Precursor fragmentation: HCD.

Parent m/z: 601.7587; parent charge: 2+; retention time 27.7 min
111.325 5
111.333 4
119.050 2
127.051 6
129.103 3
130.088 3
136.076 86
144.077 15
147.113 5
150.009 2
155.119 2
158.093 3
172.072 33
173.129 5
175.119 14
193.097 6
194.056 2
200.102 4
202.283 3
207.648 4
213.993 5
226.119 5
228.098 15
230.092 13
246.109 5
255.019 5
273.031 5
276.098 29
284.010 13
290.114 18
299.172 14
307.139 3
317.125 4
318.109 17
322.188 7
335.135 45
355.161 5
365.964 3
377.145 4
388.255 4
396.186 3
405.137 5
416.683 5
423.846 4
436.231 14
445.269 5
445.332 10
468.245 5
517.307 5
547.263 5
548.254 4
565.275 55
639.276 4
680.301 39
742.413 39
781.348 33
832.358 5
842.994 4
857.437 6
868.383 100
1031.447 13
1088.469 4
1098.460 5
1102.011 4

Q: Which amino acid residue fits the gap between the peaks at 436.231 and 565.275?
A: The residue mass of glutamate (E) is 129.043, which matches the gap of 129.044.

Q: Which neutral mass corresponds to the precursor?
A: That works out to 1201.503 Da: (m/z − 1.00728) × 2.

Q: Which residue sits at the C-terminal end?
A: R (arginine).

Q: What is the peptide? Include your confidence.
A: NGYSTDENFR
How sure: firm, 99%
Other candidates: none found

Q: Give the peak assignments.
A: y1 at 175.119; y2 at 322.188; y3 at 436.231; y4 at 565.275; y5 at 680.301; y6 at 781.348; y7 at 868.383; y8 at 1031.447; y9 at 1088.469; b2 at 172.072; b3 at 335.135; y1-NH3 at 158.093; y4-H2O at 547.263; b3-H2O at 317.125; b3-NH3 at 318.109; b4-NH3 at 405.137; a2 at 144.077; a3 at 307.139; immonium Y at 136.076

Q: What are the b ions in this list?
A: b2 and b3.

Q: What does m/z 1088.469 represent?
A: The signal at m/z 1088.469 is annotated y9: the last 9 residues (GYSTDENFR), charge 1+.